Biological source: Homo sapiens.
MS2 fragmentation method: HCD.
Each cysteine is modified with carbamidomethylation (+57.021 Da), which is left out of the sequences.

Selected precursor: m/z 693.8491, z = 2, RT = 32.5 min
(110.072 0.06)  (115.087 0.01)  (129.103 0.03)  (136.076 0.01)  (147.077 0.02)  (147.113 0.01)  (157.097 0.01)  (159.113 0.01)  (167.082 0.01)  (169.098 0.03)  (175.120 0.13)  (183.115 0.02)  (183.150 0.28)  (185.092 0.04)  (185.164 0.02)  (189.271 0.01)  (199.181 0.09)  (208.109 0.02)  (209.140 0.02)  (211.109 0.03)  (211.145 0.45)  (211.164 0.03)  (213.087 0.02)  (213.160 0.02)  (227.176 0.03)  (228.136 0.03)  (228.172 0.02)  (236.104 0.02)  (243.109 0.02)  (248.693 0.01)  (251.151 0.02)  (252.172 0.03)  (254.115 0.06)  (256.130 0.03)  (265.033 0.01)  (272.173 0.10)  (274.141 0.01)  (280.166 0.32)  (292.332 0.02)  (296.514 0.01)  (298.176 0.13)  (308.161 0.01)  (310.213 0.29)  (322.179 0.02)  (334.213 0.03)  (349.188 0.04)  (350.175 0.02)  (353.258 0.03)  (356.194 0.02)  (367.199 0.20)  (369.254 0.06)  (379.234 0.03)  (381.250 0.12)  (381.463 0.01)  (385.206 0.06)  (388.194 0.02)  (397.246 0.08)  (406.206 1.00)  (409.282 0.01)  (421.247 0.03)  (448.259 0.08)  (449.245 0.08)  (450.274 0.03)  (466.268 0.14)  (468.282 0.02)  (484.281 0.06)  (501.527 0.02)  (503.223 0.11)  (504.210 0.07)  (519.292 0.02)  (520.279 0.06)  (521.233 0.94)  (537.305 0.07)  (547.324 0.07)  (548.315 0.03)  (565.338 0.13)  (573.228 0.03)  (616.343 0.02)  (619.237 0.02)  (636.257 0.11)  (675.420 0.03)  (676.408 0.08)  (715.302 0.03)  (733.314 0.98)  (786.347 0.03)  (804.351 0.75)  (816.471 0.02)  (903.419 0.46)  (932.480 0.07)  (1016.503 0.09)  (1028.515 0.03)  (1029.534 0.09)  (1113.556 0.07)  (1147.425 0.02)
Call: VSSPLVAPDN[Deamidated]GSSR (0.99)
Modified residues: deamidation on N10; Molecular formula: C57H95N17O23; Error: +3.6 ppm; Share of listed intensity explained: 77%; From protein: RELT-like protein 1 (RELL1, Q8IUW5); Taxon: Homo sapiens; Measured neutral mass: 1385.684 Da
Fragment annotation:
m/z 406.21: y4
m/z 733.31: y7
m/z 521.23: y5
m/z 804.35: y8
m/z 903.42: y9
m/z 211.15: internal PL
m/z 280.17: internal SPL-H2O
m/z 310.21: internal PLV
m/z 183.15: internal PL-CO
m/z 466.27: b5-H2O
m/z 298.18: internal SPL
m/z 565.34: b6-H2O
m/z 175.12: y1
m/z 381.25: internal PLVA
m/z 503.22: y5-H2O
m/z 636.26: y6
m/z 1016.50: y10
m/z 397.25: internal SPLV
m/z 504.21: y5-NH3
m/z 1113.56: y11
m/z 484.28: b5
m/z 385.21: internal SSPL
m/z 185.09: internal SP
m/z 349.19: y3
m/z 715.30: y7-H2O
m/z 256.13: b3-H2O
m/z 169.10: b2-H2O
m/z 786.35: y8-H2O
m/z 619.24: y6-NH3
m/z 388.19: y4-H2O
m/z 185.16: internal LV-CO
m/z 213.16: internal LV
m/z 213.09: internal PD
m/z 274.14: b3
m/z 159.11: a2
m/z 167.08: internal SP-H2O
m/z 157.10: internal SP-CO